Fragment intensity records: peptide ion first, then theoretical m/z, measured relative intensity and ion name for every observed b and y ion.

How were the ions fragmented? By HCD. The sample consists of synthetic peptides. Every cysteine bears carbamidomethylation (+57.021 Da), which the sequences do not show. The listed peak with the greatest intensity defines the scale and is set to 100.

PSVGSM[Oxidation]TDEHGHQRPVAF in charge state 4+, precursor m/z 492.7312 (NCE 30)
166.086	100	y1
185.092	30	b2
237.123	19	y2
284.160	9	b3
341.182	9	b4
427.735	3	y7 2+
428.214	24	b5
433.245	9	y4
456.246	7	y8 2+
465.225	6	y12 3+
512.560	4	b14 3+
514.237	4	y13 3+
524.775	28	y9 2+
543.248	3	y14 3+
544.911	4	b15 3+
562.255	6	y15 3+
575.249	5	b6
577.934	26	b16 3+
589.297	21	y10 2+
595.278	7	y16 3+
601.613	31	b17 3+
646.810	61	y11 2+
697.334	94	y12 2+
717.404	19	y6
770.852	8	y13 2+
814.368	6	y14 2+
842.878	35	y15 2+
854.463	8	y7
911.485	15	y8
1048.544	2	y9

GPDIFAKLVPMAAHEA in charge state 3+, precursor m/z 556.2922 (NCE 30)
155.081	9	b2
270.108	32	b3
356.156	26	y3
363.666	73	y7 2+
365.200	2	b7 2+
383.193	9	b4
421.742	4	b8 2+
427.194	9	y4
471.276	2	b9 2+
498.231	23	y5
530.261	4	b5
533.789	4	y10 2+
569.308	3	y11 2+
601.298	8	b6
629.271	17	y6
642.842	9	y12 2+
699.384	5	y13 2+
726.324	100	y7
729.393	12	b7
756.898	7	y14 2+
825.392	6	y8
842.477	39	b8
938.476	5	y9
941.545	19	b9
1066.571	2	y10

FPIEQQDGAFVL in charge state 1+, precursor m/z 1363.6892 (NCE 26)
245.128	6	b2
358.213	5	b3
487.255	17	b4
615.314	39	b5
743.372	47	b6
749.383	14	y7
858.399	78	b7
877.441	11	y8
915.421	13	b8
986.458	100	b9
1006.484	5	y9
1133.526	87	b10
1216.621	10	y11
1232.595	89	b11

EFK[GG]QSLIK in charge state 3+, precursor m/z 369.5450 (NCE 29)
147.113	100	y1
187.144	2	y3 2+
260.197	62	y2
277.118	4	b2
373.281	20	y3
460.313	57	y4
519.256	7	b3
588.372	15	y5

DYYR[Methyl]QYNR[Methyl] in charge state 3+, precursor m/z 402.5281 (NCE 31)
189.135	23	y1
279.098	2	b2
303.178	9	y2
382.712	18	y5 2+
464.243	100	y6 2+
466.241	9	y3
545.775	11	y7 2+
594.299	12	y4
740.336	2	b5

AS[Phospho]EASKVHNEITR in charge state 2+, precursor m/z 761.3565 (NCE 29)
175.119	9	y1
276.167	5	y2
389.251	10	y3
498.783	9	y8 2+
518.293	6	y4
542.299	20	y9 2+
577.817	45	y10 2+
632.336	28	y5
642.339	14	y11 2+
769.395	100	y6
868.464	64	y7
996.559	17	y8
1083.591	13	y9
1154.628	6	y10

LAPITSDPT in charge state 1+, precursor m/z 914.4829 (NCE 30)
185.128	8	b2
217.118	100	y2
282.181	55	b3
332.145	25	y3
395.265	18	b4
496.313	15	b5
520.225	20	y5
583.345	7	b6
698.372	20	b7
730.362	87	y7
801.399	4	y8

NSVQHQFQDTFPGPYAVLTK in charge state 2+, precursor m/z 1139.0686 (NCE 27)
248.160	17	y2
361.245	23	y3
531.350	16	y5
566.268	26	b5
694.327	42	b6
791.466	16	y7
841.395	22	b7
909.416	37	b16 2+
924.968	59	y16 2+
945.540	100	y9
958.950	25	b17 2+
988.997	18	y17 2+
1084.481	37	b9
1185.528	21	b10
1193.656	21	y11
1332.597	78	b11
1436.742	18	y13
1583.810	41	y14
1916.893	18	b17

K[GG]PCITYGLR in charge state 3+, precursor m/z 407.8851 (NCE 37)
175.119	77	y1
288.203	13	y2
340.198	32	b2
345.224	81	y3
361.713	3	y6 2+
500.229	54	b3
508.288	100	y4
609.336	47	y5
613.313	8	b4
714.360	7	b5
722.420	8	y6
882.450	8	y7

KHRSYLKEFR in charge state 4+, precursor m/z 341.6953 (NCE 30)
161.597	2	y2 2+
175.119	47	y1
226.119	2	y3 2+
290.166	7	y4 2+
322.187	100	y2
336.682	5	b5 2+
346.708	2	y5 2+
348.198	1	b8 3+
366.873	3	y8 3+
393.224	16	b6 2+
412.560	82	y9 3+
451.230	87	y3
471.756	2	y7 2+
549.806	4	y8 2+
579.325	40	y4
672.358	3	b5
692.409	5	y5
785.442	7	b6

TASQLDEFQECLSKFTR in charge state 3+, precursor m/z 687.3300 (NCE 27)
173.092	45	b2
175.119	3	y1
260.124	6	b3
276.167	3	y2
388.183	6	b4
423.235	7	y3
456.242	4	y7 2+
501.267	4	b5
520.763	4	y8 2+
551.330	3	y4
584.793	8	y9 2+
616.294	1	b6
638.362	9	y5
658.327	24	y10 2+
722.848	24	y11 2+
751.446	4	y6
780.362	90	y12 2+
836.904	99	y13 2+
892.912	14	b15 2+
900.933	19	y14 2+
911.477	7	y7
944.449	100	y15 2+
979.967	6	y16 2+
1040.519	8	y8
1168.578	4	y9
1315.646	2	y10
1559.716	1	y12

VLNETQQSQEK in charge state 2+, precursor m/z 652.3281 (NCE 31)
147.113	7	y1
213.160	38	b2
276.155	8	y2
327.203	18	b3
404.214	6	y3
424.709	1	y7 2+
456.245	6	b4
491.246	31	y4
546.252	8	y9 2+
557.293	3	b5
602.794	8	y10 2+
619.305	21	y5
747.363	29	y6
813.410	3	b7
848.411	64	y7
977.453	37	y8
1091.496	100	y9
1204.580	9	y10

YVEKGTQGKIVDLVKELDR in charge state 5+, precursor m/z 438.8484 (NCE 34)
175.119	78	y1
263.139	12	b2
290.146	24	y2
330.687	45	y5 2+
392.182	1	b3
403.230	53	y3
436.764	24	y7 2+
462.277	6	y12 3+
494.277	22	y8 2+
520.277	7	b4
532.273	100	y4
538.646	2	y14 3+
543.811	21	y9 2+
552.806	1	b10 2+
557.653	12	y15 3+
600.353	33	y10 2+
602.340	1	b11 2+
643.365	10	y17 3+
659.854	2	b12 2+
660.367	83	y5
664.401	2	y11 2+
692.912	8	y12 2+
756.941	2	y13 2+
759.436	19	y6
807.465	2	y14 2+
835.975	5	y15 2+
872.520	6	y7
987.547	14	y8
1086.615	8	y9
1199.699	3	y10

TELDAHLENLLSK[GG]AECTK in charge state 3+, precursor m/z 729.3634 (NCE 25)
147.113	10	y1
231.098	48	b2
248.160	7	y2
344.182	6	b3
408.191	15	y3
425.708	10	y6 2+
459.209	5	b4
469.224	33	y7 2+
512.241	23	b9 2+
525.766	20	y8 2+
530.246	5	b5
537.234	22	y4
568.783	30	b10 2+
582.308	7	y9 2+
608.271	44	y5
625.325	7	b11 2+
639.330	6	y10 2+
667.305	6	b6
668.841	7	b12 2+
703.851	3	y11 2+
760.393	4	y12 2+
780.389	6	b7
789.910	7	b13 2+
825.428	6	b14 2+
828.922	17	y13 2+
850.409	25	y6
864.441	15	y14 2+
889.950	5	b15 2+
909.431	8	b8
921.954	24	y15 2+
937.441	100	y7
978.496	62	y16 2+
1023.474	29	b9
1043.018	4	y17 2+
1050.525	24	y8
1136.558	46	b10
1249.642	17	b11
1336.674	5	b12